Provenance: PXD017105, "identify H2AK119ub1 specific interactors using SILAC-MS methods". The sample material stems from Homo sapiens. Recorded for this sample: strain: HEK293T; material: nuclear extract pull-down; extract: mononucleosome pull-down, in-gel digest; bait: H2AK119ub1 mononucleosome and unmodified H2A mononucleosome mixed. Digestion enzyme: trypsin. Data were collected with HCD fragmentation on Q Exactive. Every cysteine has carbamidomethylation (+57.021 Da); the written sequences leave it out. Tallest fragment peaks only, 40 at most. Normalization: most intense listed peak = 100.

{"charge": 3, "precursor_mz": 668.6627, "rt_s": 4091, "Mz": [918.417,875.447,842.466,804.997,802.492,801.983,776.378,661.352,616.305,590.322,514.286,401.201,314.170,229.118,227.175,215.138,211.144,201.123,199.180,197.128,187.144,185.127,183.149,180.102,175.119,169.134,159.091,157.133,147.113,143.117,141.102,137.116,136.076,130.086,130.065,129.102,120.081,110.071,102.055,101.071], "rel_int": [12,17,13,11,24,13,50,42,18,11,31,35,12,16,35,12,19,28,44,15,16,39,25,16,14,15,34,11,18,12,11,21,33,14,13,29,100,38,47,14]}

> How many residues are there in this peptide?
17 amino acid residues.

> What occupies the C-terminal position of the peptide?
Arginine, symbol R.

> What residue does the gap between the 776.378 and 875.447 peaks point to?
They sit 99.069 apart, and that matches valine (V) (residue mass 99.068).

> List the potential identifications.
* LLLAEDSEEEVDFLSER[Label:13C(6)15N(4)]: confident, 99%

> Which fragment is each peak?
102.06  immonium E
120.08  immonium F
185.13  y1
199.18  a2
201.12  LS internal
227.18  b2
229.12  EV internal
314.17  y2
401.20  y3
514.29  y4
661.35  y5
776.38  y6
875.45  y7

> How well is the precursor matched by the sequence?
We calculate m/z 668.6610, so the error is +2.6 ppm.